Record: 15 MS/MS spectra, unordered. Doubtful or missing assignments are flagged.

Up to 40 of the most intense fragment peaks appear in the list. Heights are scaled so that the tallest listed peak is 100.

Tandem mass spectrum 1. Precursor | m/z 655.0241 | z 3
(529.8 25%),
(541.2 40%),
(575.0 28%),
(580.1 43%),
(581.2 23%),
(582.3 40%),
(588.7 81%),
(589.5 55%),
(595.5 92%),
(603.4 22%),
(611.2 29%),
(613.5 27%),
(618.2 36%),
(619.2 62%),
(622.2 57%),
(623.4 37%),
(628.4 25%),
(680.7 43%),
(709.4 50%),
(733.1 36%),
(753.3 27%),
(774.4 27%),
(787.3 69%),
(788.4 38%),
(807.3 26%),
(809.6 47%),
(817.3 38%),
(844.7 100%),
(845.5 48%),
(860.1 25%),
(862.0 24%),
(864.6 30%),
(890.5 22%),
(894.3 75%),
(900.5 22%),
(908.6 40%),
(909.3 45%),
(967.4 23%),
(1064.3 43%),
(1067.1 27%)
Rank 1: (+57.02)-IGTIYEGASNIQLNTIAK (speculative, 25%); else IGTIYE(+57.02)GASNIQLNTIAK (speculative, 5%)
Peak identities, assuming the first: {"787.3": "y7", "900.5": "y8 +I", "588.7": "b11(2+)", "709.4": "b13(2+) +QL", "817.3": "b15(2+) +NT", "909.3": "b17(2+) +IA", "864.6": "b16-H2O(2+)", "788.4": "y7 M+1"}

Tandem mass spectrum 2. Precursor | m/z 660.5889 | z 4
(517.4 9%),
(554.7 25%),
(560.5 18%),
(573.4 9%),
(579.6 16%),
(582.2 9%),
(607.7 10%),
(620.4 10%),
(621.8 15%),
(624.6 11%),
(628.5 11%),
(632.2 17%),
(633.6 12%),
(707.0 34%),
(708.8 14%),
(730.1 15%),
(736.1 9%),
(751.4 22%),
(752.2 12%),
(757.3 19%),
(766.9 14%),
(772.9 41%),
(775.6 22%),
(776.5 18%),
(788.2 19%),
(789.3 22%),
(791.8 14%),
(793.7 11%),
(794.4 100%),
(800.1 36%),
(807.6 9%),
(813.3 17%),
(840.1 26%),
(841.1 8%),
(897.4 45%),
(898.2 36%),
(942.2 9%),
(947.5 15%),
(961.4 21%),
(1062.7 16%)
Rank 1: (+57.02)-GKQTM(+15.99)QVDEHARPQTTLEQLQK (tentative, 55%); else GK(+57.02)QTM(+15.99)QVDEHARPQTTLEQLQK (speculative, 5%)
Peak identities, assuming the first: {"707.0": "y12(2+)", "775.6": "y13(2+) +H", "840.1": "y14(2+) +E", "897.4": "y15(2+) +D", "947.5": "y16(2+) +V", "757.3": "y19(3+) +TM(+15.99)Q", "800.1": "y20(3+) +Q", "961.4": "b8", "1062.7": "b18(2+)"}

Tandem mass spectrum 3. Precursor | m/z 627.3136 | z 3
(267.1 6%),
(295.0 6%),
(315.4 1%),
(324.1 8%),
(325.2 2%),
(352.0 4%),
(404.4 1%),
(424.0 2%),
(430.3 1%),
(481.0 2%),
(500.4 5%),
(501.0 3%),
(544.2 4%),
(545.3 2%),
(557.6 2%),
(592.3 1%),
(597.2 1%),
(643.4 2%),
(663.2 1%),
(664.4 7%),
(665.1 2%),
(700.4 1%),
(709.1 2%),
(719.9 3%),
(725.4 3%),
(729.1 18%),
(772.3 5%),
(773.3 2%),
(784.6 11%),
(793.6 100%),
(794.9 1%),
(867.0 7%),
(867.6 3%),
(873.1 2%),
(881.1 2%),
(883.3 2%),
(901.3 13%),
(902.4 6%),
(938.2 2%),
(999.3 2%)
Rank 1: FFEEVNDPAKNDALE(+14.02)K (fair, 65%); else FFEEVNDPAKND(+14.02)ALEK (speculative, 10%)
Peak identities, assuming the first: {"500.4": "y9(2+)", "664.4": "y12(2+) +VND", "729.1": "y13(2+) +E", "793.6": "y14(2+) +E", "867.0": "y15(2+) +F", "719.9": "y13-H2O(2+)", "784.6": "y14-H2O(2+)", "267.1": "a2"}

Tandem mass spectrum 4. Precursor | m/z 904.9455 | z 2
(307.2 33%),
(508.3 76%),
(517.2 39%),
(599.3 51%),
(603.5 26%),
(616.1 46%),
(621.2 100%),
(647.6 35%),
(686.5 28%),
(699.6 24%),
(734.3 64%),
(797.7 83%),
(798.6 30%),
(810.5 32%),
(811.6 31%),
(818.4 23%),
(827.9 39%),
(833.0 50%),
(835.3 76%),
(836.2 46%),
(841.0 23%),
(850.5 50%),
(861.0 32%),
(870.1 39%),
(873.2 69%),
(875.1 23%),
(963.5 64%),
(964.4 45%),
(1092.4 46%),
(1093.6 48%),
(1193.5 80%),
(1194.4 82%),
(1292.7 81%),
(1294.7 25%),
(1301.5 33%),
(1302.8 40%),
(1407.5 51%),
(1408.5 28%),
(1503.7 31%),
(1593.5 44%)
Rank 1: (+57.02)-SAGEDVTEKTLLSNC(+57.02)K (fair, 70%)
Peak identities: {"307.2": "y2 +C(+57.02)K", "508.3": "y4 +SN", "621.2": "y5 +L", "734.3": "y6 +L", "835.3": "y7 +T", "963.5": "y8 +K", "1092.4": "y9 +E", "1193.5": "y10 +T", "1292.7": "y11 +V", "1407.5": "y12 +D", "1593.5": "y14 +GE", "797.7": "y14(2+)", "833.0": "y15(2+) +A", "517.2": "b5", "616.1": "b6 +V", "1301.5": "b12", "818.4": "y7-NH3", "836.2": "y7 M+1", "964.4": "y8 M+1", "1408.5": "y12 M+1"}

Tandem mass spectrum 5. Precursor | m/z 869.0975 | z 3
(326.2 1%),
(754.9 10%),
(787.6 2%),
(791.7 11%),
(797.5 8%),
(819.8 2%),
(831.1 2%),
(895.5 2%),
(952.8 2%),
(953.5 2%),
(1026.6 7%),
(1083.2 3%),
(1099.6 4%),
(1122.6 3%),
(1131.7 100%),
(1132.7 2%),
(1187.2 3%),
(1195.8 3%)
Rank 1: NTQPIMDTD(+57.02)GSYFVYSKLNVQK (speculative, 15%); else NTQPIMD(+57.02)TDGSYFVYSKLNVQK (speculative, 15%); else NTQPIMDTDGSYFVYSK(+57.02)LNVQK (speculative, 5%)
Peak identities, assuming the first: {"1026.6": "y17(2+)", "1083.2": "y18(2+) +I", "1131.7": "y19(2+) +P", "754.9": "y19(3+)", "1195.8": "y20(2+) +Q", "797.5": "y20(3+)", "831.1": "y21(3+) +T", "1122.6": "y19-H2O(2+)", "791.7": "y20-H2O(3+)"}

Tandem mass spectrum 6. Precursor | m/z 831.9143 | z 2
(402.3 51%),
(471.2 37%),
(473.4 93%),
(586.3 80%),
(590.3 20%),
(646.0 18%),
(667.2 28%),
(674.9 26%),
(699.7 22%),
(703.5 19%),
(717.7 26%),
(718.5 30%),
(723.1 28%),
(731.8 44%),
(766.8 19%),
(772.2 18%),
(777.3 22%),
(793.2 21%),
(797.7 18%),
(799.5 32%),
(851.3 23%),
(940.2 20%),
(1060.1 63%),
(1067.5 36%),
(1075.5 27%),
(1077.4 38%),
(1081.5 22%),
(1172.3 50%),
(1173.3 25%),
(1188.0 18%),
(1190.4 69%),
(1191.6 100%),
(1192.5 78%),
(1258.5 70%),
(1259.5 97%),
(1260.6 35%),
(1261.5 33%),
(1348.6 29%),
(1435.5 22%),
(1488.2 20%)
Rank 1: SLNSE(+57.02)M(+15.99)DNILANLR (tentative, 55%); else (+57.02)-SLNSEM(+15.99)DNILANLR (speculative, 15%)
Peak identities, assuming the first: {"402.3": "y3 +NLR", "473.4": "y4 +A", "586.3": "y5 +L", "1075.5": "y9", "1348.6": "y11 +SE(+57.02)", "674.9": "y11(2+)", "731.8": "y12(2+) +N", "1077.4": "b9", "1190.4": "b10 +L", "1261.5": "y10 or b11"}

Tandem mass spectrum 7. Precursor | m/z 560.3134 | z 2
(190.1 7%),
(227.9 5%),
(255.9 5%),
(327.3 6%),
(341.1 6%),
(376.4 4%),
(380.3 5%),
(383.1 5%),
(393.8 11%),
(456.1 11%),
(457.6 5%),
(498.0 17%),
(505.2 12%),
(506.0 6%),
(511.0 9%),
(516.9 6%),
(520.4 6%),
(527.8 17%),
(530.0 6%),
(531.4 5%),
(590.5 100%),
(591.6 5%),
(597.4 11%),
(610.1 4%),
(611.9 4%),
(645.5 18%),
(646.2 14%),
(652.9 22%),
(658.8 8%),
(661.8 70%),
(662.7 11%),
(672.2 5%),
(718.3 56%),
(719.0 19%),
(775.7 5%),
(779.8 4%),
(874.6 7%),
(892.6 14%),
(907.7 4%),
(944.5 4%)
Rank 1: unknown

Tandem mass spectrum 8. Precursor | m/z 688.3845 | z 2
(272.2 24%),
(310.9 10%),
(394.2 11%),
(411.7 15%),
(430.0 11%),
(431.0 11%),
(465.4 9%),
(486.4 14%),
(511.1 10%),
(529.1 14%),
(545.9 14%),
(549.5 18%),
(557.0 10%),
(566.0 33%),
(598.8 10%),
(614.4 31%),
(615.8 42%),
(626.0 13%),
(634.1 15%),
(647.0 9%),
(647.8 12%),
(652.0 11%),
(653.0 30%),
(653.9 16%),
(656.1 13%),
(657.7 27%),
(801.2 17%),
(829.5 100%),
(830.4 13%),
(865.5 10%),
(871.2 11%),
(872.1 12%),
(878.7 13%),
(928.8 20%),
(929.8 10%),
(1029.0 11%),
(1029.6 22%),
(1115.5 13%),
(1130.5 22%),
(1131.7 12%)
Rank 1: (+57.02)-STTTVSKQTLPR (fair, 70%)
Peak identities: {"272.2": "y2 +PR", "486.4": "y4 +TL", "614.4": "y5 +Q", "829.5": "y7 +SK", "928.8": "y8 +V", "1029.6": "y9 +T", "1130.5": "y10 +T", "566.0": "y10(2+)", "634.1": "b6", "830.4": "y7 M+1", "929.8": "y8 M+1"}

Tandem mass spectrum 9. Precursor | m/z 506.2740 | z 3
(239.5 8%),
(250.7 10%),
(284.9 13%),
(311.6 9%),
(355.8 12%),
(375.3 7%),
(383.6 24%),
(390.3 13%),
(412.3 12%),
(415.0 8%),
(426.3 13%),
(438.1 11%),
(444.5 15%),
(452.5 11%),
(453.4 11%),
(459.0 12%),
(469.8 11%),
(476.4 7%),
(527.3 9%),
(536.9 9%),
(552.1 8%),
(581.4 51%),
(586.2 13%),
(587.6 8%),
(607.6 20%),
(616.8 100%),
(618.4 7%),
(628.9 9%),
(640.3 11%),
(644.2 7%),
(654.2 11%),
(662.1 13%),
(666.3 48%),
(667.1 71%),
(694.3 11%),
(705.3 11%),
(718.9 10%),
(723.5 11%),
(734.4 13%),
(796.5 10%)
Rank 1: unidentified

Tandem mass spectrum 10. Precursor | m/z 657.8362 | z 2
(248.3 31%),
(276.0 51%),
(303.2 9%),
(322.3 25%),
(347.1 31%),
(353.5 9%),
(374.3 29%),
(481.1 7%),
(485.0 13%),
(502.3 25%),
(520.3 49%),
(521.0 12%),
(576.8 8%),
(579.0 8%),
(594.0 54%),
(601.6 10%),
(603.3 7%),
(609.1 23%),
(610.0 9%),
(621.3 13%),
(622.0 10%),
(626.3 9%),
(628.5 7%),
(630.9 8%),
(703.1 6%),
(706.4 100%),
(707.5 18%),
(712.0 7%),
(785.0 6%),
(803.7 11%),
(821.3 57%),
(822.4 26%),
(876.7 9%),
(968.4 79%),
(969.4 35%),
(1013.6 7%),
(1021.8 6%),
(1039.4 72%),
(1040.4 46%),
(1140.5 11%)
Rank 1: (+57.02)-AFAFDGFKAQR (fair, 70%)
Peak identities: {"303.2": "y2 +QR", "374.3": "y3 +A", "502.3": "y4 +K", "706.4": "y6 +GF", "353.5": "y6(2+)", "821.3": "y7 +D", "968.4": "y8 +F", "485.0": "y8(2+)", "1039.4": "y9 +A", "520.3": "y9(2+)", "594.0": "y10(2+) +F", "276.0": "b2 +(+57.02)-AF", "347.1": "b3 +A", "609.1": "b5 +FD", "1140.5": "b10", "610.0": "b5 M+1", "707.5": "y6 M+1", "822.4": "y7 M+1", "969.4": "y8 M+1", "1040.4": "y9 M+1"}

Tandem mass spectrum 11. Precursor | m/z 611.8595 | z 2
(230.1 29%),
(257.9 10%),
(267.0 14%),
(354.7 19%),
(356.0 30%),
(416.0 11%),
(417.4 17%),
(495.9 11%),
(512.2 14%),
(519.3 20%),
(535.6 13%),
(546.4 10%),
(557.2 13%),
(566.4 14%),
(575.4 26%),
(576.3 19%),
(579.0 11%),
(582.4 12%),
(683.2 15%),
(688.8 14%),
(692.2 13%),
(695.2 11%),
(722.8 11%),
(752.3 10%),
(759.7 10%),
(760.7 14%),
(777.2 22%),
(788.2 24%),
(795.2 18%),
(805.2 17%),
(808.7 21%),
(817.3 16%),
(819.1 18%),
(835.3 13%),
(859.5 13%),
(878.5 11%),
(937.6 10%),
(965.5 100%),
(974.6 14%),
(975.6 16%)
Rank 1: (+57.02)-SLSTELFKLK (speculative, 35%); else (+57.02)-SLSTELFKIK (speculative, 35%)
Peak identities, assuming the first: {"535.6": "y4", "878.5": "y7 +TEL", "965.5": "y8 +S", "575.4": "b5", "835.3": "b7 +LF", "557.2": "b5-H2O", "230.1": "a2"}

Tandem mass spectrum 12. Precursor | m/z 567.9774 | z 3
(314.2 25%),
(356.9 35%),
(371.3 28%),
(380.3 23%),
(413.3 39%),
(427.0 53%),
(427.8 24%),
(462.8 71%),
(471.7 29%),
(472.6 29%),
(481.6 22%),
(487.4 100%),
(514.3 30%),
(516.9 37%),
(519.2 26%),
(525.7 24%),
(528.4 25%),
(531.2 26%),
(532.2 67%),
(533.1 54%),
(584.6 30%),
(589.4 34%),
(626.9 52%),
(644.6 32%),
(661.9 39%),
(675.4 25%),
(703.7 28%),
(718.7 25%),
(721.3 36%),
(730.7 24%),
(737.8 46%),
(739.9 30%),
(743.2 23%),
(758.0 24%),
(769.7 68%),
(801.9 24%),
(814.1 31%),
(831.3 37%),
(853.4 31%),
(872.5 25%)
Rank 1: ELHAH(+57.02)LLAQDKQNK (fair, 65%)
Peak identities: {"831.3": "y7", "472.6": "y8(2+) +L", "661.9": "y11(2+) +AH(+57.02)L", "730.7": "y12(2+) +H", "487.4": "y12(3+)", "380.3": "b3 +ELH", "471.7": "b8(2+)", "721.3": "b12(2+)"}

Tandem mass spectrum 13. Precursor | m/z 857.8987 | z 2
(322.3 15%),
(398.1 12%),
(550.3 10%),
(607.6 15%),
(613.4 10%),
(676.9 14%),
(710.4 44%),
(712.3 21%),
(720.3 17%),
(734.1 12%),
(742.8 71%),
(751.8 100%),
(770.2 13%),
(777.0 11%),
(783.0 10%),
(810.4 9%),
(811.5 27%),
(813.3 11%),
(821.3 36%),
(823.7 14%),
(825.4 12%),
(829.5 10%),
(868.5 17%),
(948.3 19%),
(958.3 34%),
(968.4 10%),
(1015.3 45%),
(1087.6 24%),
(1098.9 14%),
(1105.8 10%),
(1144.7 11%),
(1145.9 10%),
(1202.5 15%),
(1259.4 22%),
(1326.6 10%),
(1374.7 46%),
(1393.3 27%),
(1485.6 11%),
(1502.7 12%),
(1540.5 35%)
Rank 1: VLQD(+57.02)DEFTC(+57.02)DLFR (speculative, 35%); else VLQDD(+57.02)EFTC(+57.02)DLFR (speculative, 20%); else VLQDDE(+57.02)FTC(+57.02)DLFR (speculative, 10%); else VLQDDEFTC(+57.02)D(+57.02)LFR (speculative, 5%)
Peak identities, assuming the first: {"322.3": "y2 +FR", "550.3": "y4 +DL", "710.4": "y5 +C(+57.02)", "811.5": "y6 +T", "958.3": "y7 +F", "1087.6": "y8 +E", "1202.5": "y9 +D", "1374.7": "y10 +D(+57.02)", "1502.7": "y11 +Q", "751.8": "y11(2+)", "1540.5": "b12", "1485.6": "y11-NH3", "742.8": "y11-H2O(2+)"}

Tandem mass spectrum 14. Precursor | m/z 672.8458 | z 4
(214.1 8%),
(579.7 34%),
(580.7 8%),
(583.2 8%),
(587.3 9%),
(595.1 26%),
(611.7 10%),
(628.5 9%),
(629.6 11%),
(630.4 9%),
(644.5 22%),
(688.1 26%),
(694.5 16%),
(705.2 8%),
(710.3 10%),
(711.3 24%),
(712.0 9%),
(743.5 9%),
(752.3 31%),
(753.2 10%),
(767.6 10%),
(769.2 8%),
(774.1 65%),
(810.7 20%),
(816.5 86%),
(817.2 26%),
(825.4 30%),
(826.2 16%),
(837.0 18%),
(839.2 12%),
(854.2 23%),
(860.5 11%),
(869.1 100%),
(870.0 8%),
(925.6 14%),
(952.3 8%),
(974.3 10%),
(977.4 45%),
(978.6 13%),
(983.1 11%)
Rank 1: (+57.02)-ALKPPC(+57.02)DLSM(+15.99)QSVEIAGTTDGIRR (speculative, 20%); else ALK(+57.02)PPC(+57.02)DLSM(+15.99)QSVEIAGTTDGIRR (speculative, 5%)
Peak identities, assuming the first: {"644.5": "y12(2+)", "688.1": "y13(2+) +S", "752.3": "y14(2+) +Q", "825.4": "y15(2+) +M(+15.99)", "869.1": "y16(2+) +S", "579.7": "y16(3+)", "925.6": "y17(2+) +L", "983.1": "y18(2+) +D", "774.1": "y21(3+) +PPC(+57.02)", "952.3": "b8", "977.4": "b18-H2O(2+)", "214.1": "a2", "816.5": "y22(3+) or y15-H2O(2+)"}

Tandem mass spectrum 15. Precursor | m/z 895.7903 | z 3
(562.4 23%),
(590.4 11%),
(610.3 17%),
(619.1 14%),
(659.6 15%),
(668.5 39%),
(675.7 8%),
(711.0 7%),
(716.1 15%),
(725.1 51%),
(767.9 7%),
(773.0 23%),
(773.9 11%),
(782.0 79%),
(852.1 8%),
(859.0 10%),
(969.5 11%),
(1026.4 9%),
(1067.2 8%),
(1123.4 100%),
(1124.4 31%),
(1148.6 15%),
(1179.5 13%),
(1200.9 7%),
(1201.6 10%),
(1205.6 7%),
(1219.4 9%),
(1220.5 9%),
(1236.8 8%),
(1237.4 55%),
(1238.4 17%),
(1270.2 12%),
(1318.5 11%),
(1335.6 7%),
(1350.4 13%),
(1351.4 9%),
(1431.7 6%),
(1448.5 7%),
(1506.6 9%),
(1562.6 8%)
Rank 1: QRPGQGLE(+14.02)WIGVINPGSGGTNYNEK (fair, 65%); else QR(+14.02)PGQGLEWIGVINPGSGGTNYNEK (speculative, 10%)
Peak identities, assuming the first: {"969.5": "y9", "1026.4": "y10 +G", "1123.4": "y11 +P", "562.4": "y11(2+)", "1237.4": "y12 +N", "619.1": "y12(2+)", "1350.4": "y13 +I", "675.7": "y13(2+)", "1506.6": "y15 +GV", "1201.6": "y23(2+)", "1179.5": "b10", "590.4": "b10(2+)", "1335.6": "b12 +GV", "668.5": "b12(2+)", "1562.6": "b14 +IN", "782.0": "b14(2+)", "859.0": "b16(2+) +PG", "1067.2": "b21(2+)", "1148.6": "b22(2+) +Y", "1205.6": "b23(2+) +N", "1431.7": "b13-NH3", "773.0": "b14-H2O(2+)", "725.1": "b13(2+) or y14(2+)", "1270.2": "b24(2+) or y24-H2O(2+)", "1124.4": "y11 M+1", "1238.4": "y12 M+1", "1351.4": "y13 M+1"}

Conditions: Sample from Mus musculus. The study maps proteins that bind the cardiac ryanodine receptor RyR2 in mouse ventricles and asks how phosphorylation at serine 2814 changes these interactions. Wild-type ventricular lysates were pulled down with anti-RyR2 antibody, IgG isotype control or beads only. Parallel anti-RyR2 pull-downs were done from wild-type, S2814A (non-phosphorylatable) and S2814D (phosphomimetic) knock-in mice. Sample conditions: material: heart ventricle lysate. Enzymatic digestion was performed using trypsin. The measurements used LTQ Orbitrap Discovery as the mass spectrometer and CID for fragmentation. MS2 resolution: low (0.5 m/z tolerance).